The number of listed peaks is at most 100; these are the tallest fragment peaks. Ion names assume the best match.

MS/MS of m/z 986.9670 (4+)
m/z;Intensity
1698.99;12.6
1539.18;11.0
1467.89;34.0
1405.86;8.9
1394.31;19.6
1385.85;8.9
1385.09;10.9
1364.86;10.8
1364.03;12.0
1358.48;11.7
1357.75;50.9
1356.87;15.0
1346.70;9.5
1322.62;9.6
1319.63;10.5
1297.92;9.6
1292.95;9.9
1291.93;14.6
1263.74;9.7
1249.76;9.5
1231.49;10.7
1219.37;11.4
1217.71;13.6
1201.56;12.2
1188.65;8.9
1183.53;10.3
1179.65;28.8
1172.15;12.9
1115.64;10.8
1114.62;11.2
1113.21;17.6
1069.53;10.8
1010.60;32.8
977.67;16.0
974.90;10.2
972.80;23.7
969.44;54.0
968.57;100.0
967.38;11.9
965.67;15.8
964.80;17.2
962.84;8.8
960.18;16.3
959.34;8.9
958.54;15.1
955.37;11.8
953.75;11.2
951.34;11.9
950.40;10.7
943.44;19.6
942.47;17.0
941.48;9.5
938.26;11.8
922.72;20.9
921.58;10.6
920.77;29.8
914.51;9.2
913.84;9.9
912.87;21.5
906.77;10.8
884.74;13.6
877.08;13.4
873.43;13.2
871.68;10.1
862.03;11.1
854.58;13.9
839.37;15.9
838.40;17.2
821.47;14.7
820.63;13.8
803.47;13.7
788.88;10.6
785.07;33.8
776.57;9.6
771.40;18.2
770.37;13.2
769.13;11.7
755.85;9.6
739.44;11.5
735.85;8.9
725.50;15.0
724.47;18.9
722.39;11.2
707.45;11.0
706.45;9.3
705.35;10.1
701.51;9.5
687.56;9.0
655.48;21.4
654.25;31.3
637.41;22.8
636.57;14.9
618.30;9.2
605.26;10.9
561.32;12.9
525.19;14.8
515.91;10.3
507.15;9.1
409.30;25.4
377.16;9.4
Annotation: none
Rank 1: no peptide assigned
Precursor neutral mass: 3943.839 Da

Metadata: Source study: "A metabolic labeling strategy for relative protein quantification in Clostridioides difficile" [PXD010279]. Biological source: Clostridioides difficile 630. Experimental condition: strain: 630Δerm; material: cells; extract: cytosolic protein fraction; medium: brain heart infusion (BHI) complex medium; time: late exponential phase; internal standard: 15N-labelled cells grown on 15N-CDCM. Digestion: trypsin. These are CID spectra acquired on LTQ Orbitrap Velos. Fragment tolerance: 0.5 m/z.